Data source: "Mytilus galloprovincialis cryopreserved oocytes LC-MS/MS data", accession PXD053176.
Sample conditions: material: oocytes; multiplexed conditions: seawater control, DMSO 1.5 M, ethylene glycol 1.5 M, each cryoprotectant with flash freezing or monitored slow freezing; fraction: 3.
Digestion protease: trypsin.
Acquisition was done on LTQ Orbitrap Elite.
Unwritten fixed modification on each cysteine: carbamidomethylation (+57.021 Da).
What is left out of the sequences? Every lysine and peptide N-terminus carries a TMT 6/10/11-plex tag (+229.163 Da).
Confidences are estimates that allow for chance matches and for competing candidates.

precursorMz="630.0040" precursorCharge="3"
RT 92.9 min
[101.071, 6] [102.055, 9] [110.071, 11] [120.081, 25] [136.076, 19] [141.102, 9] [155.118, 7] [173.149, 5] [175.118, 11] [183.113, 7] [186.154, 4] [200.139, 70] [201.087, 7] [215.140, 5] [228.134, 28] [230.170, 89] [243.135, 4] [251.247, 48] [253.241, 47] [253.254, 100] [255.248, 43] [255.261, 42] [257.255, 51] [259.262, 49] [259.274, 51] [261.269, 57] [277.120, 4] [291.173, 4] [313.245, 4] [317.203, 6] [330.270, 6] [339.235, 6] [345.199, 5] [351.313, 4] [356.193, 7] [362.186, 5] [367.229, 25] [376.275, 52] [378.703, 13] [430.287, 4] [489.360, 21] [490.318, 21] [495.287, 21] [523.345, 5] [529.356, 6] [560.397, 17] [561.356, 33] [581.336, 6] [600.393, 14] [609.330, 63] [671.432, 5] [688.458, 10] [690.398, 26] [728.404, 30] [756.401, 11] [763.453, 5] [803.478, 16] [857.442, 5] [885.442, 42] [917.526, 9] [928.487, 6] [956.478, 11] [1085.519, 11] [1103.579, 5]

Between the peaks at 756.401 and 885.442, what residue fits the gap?
The distance between the peaks is 129.041, which fits the residue mass of glutamate (E), 129.043.

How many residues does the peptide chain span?
The peptide has 12 residues.

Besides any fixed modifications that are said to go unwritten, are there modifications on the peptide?
No, none.

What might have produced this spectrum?
HQNFEAELEANK
Assignment confidence: 99%
Runners-up: none found

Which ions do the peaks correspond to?
mz,ion
230.170,whole tag
609.330,b3
376.275,y1
885.442,b5
561.356,y3
728.404,a4
690.398,y4
120.081,imm. F
367.229,b1
495.287,b2
490.318,y2
803.478,y5
378.703,b4^2
110.071,imm. H
756.401,b4
956.478,b6
1085.519,b7
102.055,imm. E
101.071,imm. Q
928.487,a6
339.235,a1
581.336,a3
857.442,a5

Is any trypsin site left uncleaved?
Count: 0.

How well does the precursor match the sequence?
The expected m/z is 630.0037, making the error +0.5 ppm.

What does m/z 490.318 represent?
The identity of the m/z 490.318 peak is y2: the last 2 residues (NK), charge 1+.